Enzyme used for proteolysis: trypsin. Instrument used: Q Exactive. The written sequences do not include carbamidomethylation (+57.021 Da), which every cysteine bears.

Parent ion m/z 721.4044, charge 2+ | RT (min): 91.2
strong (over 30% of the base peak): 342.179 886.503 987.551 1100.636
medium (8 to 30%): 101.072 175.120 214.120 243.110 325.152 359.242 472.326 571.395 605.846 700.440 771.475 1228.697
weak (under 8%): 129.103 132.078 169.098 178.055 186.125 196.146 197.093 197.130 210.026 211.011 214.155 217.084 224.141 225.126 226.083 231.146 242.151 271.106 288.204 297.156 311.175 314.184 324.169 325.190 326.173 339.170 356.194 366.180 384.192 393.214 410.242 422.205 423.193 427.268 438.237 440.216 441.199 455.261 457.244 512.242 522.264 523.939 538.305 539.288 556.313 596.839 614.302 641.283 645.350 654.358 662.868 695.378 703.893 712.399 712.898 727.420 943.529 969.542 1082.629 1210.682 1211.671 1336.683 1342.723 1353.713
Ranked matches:
#1 VNQLTDAEVLAIR (prob. 99%)
Modifications: none
Precursor mass error: +0.4 ppm
Measured neutral mass: 1440.794 Da
Identified fragments:
175.120 y1
288.204 y2
359.242 y3
472.326 y4
571.395 y5
700.440 y6
771.475 y7
886.503 y8
987.551 y9
1100.636 y10
1228.697 y11
214.120 b2
342.179 b3
455.261 b4
556.313 b5
969.542 y9-H2O
1082.629 y10-H2O
1210.682 y11-H2O
1211.671 y11-NH3
605.846 y11-H2O^2
662.868 y12-H2O^2
197.093 b2-NH3
324.169 b3-H2O
325.152 b3-NH3
438.237 b4-NH3
538.305 b5-H2O
539.288 b5-NH3
186.125 a2
314.184 a3
427.268 a4
712.399 p-H2O^2
712.898 p-NH3^2
214.155 int QL-CO
217.084 int TD
242.151 int QL
243.110 int NQ
356.194 int NQL
457.244 int NQLT
101.072 immonium Q